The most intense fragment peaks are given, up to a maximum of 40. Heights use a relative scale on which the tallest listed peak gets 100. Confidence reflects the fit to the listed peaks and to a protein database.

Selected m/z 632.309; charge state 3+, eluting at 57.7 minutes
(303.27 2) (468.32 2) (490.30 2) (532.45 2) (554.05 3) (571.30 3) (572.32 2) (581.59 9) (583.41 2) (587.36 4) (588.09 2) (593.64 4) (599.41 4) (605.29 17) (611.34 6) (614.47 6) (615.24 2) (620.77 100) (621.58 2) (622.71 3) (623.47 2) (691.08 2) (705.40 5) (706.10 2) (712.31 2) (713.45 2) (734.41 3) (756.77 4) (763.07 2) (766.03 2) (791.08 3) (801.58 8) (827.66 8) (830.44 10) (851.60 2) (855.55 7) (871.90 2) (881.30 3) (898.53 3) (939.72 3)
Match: QIEDMLADKDKEIM(+15.99)TV
Probability correct: 90%
Modifications: oxidation on M14; Molecular formula: C79H135N19O30S2; Organism: Bacteroides thetaiotaomicron; Measured neutral mass: 1893.905 Da; Residues whose order the peaks leave open: Q1-I2, E3-D4, M5-L6, A7-V16
Marked peaks:
ion	m/z
y10++	583.41
y12++	705.40
y14++	827.66

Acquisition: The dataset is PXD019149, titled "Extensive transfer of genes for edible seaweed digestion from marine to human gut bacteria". Biological source: Bacteroides thetaiotaomicron. Conditions of this sample: strain: 3731. Protein cleavage by trypsin. Spectra were recorded on LTQ Orbitrap Classic using CID fragmentation. MS2 resolution: low (0.5 m/z tolerance).